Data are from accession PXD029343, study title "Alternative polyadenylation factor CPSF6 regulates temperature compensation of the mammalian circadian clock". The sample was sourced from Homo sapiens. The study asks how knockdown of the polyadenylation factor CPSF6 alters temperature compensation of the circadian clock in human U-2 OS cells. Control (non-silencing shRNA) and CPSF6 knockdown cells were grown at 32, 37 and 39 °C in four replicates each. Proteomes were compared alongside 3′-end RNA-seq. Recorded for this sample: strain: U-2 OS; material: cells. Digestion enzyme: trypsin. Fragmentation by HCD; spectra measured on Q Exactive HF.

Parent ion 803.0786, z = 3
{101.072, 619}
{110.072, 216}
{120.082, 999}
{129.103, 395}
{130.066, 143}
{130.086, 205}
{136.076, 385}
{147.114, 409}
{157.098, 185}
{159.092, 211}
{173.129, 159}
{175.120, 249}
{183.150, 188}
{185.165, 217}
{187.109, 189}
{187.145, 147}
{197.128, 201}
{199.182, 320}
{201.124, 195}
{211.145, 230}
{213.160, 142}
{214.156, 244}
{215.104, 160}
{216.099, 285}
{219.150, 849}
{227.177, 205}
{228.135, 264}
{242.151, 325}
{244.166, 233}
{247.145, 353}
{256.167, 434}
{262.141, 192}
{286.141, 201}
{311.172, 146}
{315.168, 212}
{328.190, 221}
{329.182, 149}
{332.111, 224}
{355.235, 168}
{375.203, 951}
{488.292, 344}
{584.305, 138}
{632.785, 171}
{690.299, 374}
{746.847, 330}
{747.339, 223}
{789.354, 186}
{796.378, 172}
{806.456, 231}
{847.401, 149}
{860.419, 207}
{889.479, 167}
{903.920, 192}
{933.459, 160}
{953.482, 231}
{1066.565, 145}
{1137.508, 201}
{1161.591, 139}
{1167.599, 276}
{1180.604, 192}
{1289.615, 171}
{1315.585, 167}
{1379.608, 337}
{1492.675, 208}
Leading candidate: FVQLINTVLN(+0.98)GDQHFM(+15.99)SALDK (high, 95%)
Mods: deamidation on N10 and oxidation on M16; Elemental formula: C107H167N27O34S; Theoretical neutral mass: 2406.1889 Da; Intensity explained: 50%; Bonds covered: 10 of 20; Protein: Cullin-2 (CUL2, Q13617); Protein positions: 350-370; Measured neutral mass: 2406.214 Da; Stretches of unproven order: F1-V2, N6-T7, G11-L19
Annotated peaks: 147.114 -> y1 | 262.141 -> y2 | 632.785 -> y11^2 | 1379.608 -> y12 | 690.299 -> y12^2 | 1492.675 -> y13 | 746.847 -> y13^2 | 796.378 -> y14^2 | 903.920 -> y16^2 | 247.145 -> b2 | 375.203 -> b3 | 488.292 -> b4 | 129.103 -> y1-H2O | 130.086 -> y1-NH3 | 219.150 -> a2 | 286.141 -> int. LN(+0.98)G | 311.172 -> int. INT-H2O | 315.168 -> int. NTV | 328.190 -> int. VLN(+0.98) | 329.182 -> int. INT | 355.235 -> int. QLI | 101.072 -> imm(Q) | 110.072 -> imm(H) | 120.082 -> imm(F)